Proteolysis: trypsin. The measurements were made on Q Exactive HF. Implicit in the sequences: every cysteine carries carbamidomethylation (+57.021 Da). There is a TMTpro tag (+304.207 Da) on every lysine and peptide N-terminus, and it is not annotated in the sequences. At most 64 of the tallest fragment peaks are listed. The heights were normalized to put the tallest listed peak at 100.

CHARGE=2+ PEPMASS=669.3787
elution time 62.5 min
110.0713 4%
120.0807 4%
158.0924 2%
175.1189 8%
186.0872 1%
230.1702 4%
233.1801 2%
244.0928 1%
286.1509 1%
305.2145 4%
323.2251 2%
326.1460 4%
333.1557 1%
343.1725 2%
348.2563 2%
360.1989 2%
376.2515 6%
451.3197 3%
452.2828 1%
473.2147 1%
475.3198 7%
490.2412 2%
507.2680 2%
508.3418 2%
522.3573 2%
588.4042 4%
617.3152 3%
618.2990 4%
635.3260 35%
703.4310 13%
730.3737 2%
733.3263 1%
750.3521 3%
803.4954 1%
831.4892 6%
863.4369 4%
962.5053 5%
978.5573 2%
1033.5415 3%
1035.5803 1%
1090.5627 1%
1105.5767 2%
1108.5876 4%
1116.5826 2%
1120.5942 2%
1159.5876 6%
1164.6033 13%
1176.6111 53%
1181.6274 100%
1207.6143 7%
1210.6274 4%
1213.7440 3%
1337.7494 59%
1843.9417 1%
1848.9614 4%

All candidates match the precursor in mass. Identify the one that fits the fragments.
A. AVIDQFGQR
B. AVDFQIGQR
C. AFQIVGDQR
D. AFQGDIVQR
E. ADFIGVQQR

Chosen: A (AVIDQFGQR). Per candidate, the matched b and y ions number 14 for A, 8 for B, 4 for C, 4 for D and 4 for E.

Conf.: near certain, 99%
Annotation: 175.1189 is y1, 360.1989 is y3, 507.2680 is y4, 635.3260 is y5, 750.3521 is y6, 863.4369 is y7, 962.5053 is y8, 376.2515 is b1, 475.3198 is b2, 588.4042 is b3, 703.4310 is b4, 831.4892 is b5, 978.5573 is b6, 1035.5803 is b7, 158.0924 is y1-17, 286.1509 is y2-17, 343.1725 is y3-17, 490.2412 is y4-17, 618.2990 is y5-17, 733.3263 is y6-17, 348.2563 is a1, 803.4954 is a5, 1337.7494 is prec, 333.1557 is int(QFG), 120.0807 is immonium F, 305.2145 is whole tag